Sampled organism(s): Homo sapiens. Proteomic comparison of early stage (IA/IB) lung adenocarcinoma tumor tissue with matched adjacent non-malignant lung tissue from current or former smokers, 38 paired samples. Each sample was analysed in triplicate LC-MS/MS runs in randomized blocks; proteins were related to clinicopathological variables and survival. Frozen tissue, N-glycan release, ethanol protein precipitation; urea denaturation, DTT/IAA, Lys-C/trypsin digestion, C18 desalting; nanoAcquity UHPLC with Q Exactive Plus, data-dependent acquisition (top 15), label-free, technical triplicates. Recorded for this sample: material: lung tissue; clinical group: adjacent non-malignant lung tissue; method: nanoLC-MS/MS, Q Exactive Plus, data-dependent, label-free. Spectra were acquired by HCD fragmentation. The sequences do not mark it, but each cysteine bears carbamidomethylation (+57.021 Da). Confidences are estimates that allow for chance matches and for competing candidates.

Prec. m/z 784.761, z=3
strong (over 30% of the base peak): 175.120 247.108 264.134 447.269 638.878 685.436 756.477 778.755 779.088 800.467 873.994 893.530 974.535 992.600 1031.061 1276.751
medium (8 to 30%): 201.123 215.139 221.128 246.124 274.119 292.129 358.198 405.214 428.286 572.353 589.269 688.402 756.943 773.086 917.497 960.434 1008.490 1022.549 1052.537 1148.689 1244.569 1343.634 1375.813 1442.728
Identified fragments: 175.120: y1; 264.134: a2; 274.119: b2-18; 292.129: b2; 405.214: b3; 447.269: y8(2+); 572.353: y5; 589.269: b5-17; 638.878: y13(2+); 685.436: y6; 688.402: y14(2+); 756.477: y7; 756.943: y15(2+); 778.755: prec-18(3+); 779.088: prec-17(3+); 800.467: y16(2+); 873.994: y17(2+); 893.530: y8; 917.497: y18(2+); 960.434: b8-17; 974.535: y19(2+); 992.600: y9; 1022.549: y20-17(2+); 1031.061: y20(2+); 1148.689: y11; 1244.569: b12-17; 1276.751: y13; 1343.634: b13-17; 1375.813: y14; 1442.728: b14-17
Matches: {"QYLNSFSHVGAGVVHAINAIVR": 0.99}
Modified residues: none
Molecular formula: C106H166N32O29
Calculated mass: 2351.2498 Da
Explained intensity: 87%
Bond coverage: 15 of 21
From protein: Collagen alpha-2(VI) chain (COL6A2, P12110)
Taxon: Homo sapiens
Neutral mass: 2351.261 Da
Order taken from the database: Q1-Y2, G10-A11, G12-V13, N18-V21